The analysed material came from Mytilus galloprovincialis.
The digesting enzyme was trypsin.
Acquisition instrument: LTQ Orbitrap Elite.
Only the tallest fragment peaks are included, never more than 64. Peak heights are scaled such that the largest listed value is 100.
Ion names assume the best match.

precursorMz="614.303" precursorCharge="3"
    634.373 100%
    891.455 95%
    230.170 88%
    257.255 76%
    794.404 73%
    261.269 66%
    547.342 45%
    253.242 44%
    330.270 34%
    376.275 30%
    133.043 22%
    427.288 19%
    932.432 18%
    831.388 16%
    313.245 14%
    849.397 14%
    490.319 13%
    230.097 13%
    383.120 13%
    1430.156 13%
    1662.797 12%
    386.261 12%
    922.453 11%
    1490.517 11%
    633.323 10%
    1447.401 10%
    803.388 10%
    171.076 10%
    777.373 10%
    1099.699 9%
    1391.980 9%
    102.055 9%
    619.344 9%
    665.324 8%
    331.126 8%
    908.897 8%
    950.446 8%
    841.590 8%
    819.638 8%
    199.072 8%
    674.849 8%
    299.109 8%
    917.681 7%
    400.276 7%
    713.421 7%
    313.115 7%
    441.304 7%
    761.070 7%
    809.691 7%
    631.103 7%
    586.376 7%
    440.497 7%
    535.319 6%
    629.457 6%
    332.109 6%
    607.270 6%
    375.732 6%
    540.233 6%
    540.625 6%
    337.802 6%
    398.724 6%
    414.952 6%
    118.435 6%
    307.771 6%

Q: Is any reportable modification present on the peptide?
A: Yes, modified as follows: carbamidomethylation on C4, a TMT 6/10/11-plex tag on K5, carbamidomethylation on C8 and a TMT 6/10/11-plex tag on K12.

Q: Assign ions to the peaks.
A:
  376.275 y1
  490.319 y2
  547.342 y3
  634.373 y4
  794.404 y5
  891.455 y6
  332.109 b3
  849.397 b5
  950.446 b6
  777.373 y5-NH3
  199.072 b2-H2O
  831.388 b5-H2O
  932.432 b6-H2O
  102.055 a1
  922.453 a6
  619.344 internal C(+57.02)K(+229.16)T
  633.323 internal DC(+57.02)K(+229.16)
  133.043 imm(C(cam))
  230.170 tag ion

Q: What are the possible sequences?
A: ESDC(+57.02)K(+229.16)TPC(+57.02)SGNK(+229.16) [99%]